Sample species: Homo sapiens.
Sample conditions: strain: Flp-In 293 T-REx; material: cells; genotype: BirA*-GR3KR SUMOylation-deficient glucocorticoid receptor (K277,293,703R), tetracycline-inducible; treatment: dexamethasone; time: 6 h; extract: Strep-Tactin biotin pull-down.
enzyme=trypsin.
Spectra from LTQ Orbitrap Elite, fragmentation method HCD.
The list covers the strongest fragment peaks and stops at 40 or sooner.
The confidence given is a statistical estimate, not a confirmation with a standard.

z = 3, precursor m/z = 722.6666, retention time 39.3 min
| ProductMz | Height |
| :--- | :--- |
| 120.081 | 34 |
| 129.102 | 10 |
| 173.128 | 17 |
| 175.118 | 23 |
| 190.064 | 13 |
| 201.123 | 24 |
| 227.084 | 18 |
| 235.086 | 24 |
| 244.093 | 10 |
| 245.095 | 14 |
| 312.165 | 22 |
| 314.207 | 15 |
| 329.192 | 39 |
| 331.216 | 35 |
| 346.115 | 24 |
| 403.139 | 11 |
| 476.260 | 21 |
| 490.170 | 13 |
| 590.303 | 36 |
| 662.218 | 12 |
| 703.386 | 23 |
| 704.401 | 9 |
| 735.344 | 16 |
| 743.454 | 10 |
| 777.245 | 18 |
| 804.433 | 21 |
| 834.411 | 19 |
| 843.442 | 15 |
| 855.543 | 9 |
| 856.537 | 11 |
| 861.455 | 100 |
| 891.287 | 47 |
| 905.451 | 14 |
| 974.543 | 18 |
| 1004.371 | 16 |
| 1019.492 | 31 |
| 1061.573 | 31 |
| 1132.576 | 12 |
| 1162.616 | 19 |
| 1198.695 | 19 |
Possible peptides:
- [Carbamidomethyl]-C[Carbamidomethyl]QGSGDDNLTSLGTLNFPGR	0.75
- anything else	0.25
Neutral mass: 2164.978 Da
Marked peaks:
120.081 imm(F)
173.128 internal SL-CO
175.118 y1
190.064 a1
201.123 internal SL
312.165 y3-NH3
329.192 y3
346.115 b2
403.139 b3
476.260 y4
490.170 b4
590.303 y5
662.218 b6
703.386 y6
777.245 b7
804.433 y7
843.442 y8-H2O
861.455 y8
891.287 b8
974.543 y9
1004.371 b9
1061.573 y10
1162.616 y11